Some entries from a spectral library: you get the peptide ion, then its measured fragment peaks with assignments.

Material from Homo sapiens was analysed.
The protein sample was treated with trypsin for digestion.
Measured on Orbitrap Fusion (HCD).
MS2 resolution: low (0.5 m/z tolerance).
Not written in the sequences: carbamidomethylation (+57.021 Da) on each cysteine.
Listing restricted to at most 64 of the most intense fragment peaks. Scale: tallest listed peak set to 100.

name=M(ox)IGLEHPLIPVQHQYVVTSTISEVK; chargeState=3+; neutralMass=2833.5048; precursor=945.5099
462.48:43 y4
633.47:30
673.28:37 b12++
698.42:26
709.75:34
718.72:29
745.94:45 y13++
763.61:29 y7
773.64:29
790.59:30
802.09:69
805.69:55 b14++
806.58:37
836.48:27
859.18:26 y23+++
864.58:48 y8
872.85:26
881.68:26
887.35:40 b15++
895.57:27
899.51:38
900.38:29
902.27:32
904.83:31
907.24:28
908.29:100 y16++
909.21:44
913.29:28
914.17:58
916.39:26
919.08:45
924.43:31
936.73:83 b16++
939.49:45
940.53:32
963.66:50 y9
964.77:32
987.32:38
991.89:30
992.78:34
1020.64:80 b9
1021.65:49 b9 13C
1062.29:45
1069.98:57 y19++
1070.66:36
1071.82:39
1113.13:36
1121.62:41
1131.64:26
1138.64:26
1164.78:53
1176.71:28
1207.38:35
1219.18:26
1221.85:29 b22-H2O++
1222.76:29
1225.73:50 y11
1226.72:30 y11 13C
1245.97:29
1295.87:26
1344.81:35
1345.72:35
1353.90:38 y12
1354.79:30 y12 13C
P(correct): 0.98